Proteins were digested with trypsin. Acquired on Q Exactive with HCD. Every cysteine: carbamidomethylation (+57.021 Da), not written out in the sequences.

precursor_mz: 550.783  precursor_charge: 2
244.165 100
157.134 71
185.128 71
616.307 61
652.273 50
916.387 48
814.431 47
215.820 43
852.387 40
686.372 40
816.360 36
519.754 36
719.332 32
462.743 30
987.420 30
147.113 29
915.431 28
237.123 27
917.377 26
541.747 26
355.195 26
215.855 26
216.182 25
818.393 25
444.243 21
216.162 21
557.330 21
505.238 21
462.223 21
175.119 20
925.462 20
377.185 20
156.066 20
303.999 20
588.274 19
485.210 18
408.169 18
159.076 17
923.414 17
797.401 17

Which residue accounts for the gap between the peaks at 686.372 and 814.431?
For a gap of 128.059, the match is glutamine (Q), with residue mass 128.059.

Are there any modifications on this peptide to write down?
Modifications to report: none.

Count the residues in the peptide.
Length: 10 residues.

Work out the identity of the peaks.
y(1) 147.11, b(2) 159.08, y(2) 244.17, y(3)-18 355.20, y(4) 444.24, y(8)-18(2+) 462.74, y(5) 557.33, y(6) 686.37, y(7)-17 797.40, y(7) 814.43, y(8)-17 925.46

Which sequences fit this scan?
1) ASQQELAEPK: high

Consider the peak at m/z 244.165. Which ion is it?
The peak at m/z 244.165 comes from y(2), that is, the last 2 residues (PK), charge 1+.

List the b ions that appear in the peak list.
b2.